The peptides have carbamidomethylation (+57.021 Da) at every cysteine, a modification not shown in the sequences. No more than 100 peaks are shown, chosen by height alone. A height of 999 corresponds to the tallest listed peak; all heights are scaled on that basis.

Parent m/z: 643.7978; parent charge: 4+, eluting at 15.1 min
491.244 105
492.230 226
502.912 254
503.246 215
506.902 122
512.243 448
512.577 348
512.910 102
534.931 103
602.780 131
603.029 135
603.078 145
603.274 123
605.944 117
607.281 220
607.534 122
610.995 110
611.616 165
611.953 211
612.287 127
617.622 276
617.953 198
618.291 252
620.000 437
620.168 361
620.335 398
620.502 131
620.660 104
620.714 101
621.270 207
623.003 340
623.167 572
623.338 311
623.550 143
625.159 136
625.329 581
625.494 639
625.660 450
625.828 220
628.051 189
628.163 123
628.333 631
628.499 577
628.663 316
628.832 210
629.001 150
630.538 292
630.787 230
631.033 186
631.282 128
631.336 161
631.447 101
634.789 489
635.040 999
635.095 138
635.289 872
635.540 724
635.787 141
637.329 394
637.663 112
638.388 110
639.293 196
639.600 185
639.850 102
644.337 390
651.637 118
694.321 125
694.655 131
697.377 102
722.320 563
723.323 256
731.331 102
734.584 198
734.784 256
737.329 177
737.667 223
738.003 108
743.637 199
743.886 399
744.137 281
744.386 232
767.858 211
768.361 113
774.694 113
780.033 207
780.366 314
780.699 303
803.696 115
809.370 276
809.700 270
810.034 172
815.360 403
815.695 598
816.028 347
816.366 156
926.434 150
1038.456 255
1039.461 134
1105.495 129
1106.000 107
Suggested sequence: KEGSRDSADKDM[+15.9949]VVSTQTEEKSE
Confidence: fairly confident, 90%
Could also be: -
Monoisotopic mass: 2571.1606 Da | Intensity explained: 28% | Bond coverage: 7 of 22 | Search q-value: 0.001 | Protein match: Uncharacterized protein (CHLRE_07g352850v5, A8IUC3) | Residues: 76-98 | Taxon: Chlamydomonas reinhardtii | Order not shown by the fragments: E2-V14, S15-Q17, S22-E23
Peak identities:
  492.230 y4
  512.243 b14^3+
  512.577 b14^3+ M+1
  512.910 b14^3+ M+2
  617.622 b17^3+
  617.953 b17^3+ M+1
  618.291 b17^3+ M+2
  621.270 y5
  639.293 p-H2O^4+
  694.321 b19^3+
  694.655 b19^3+ M+1
  722.320 y6
  723.323 y6 M+1
  737.329 b20^3+
  737.667 b20^3+ M+1
  738.003 b20^3+ M+2
  767.858 b14^2+
  768.361 b14^2+ M+1
  780.033 b21^3+
  780.366 b21^3+ M+1
  780.699 b21^3+ M+2
  815.360 y22^3+
  815.695 y22^3+ M+1
  816.028 y22^3+ M+2
  816.366 y22^3+ M+3
  1038.456 y9
  1039.461 y9 M+1
  1105.495 b20^2+
  1106.000 b20^2+ M+1

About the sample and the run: The specimen is from Chlamydomonas reinhardtii. Native lysate fractionated on BioSep SEC-s-4000; fractions crosslinked with 0.5 mM DSSO for 1 h, ultrafiltered, reduced/alkylated, digested with trypsin or chymotrypsin, C18 desalted; Orbitrap Fusion Lumos, 135 min data-dependent MS2 (CID) and MS3 (HCD) crosslink method. Digestion protease: chymotrypsin. Spectra were acquired by CID fragmentation; the instrument was Orbitrap Fusion Lumos.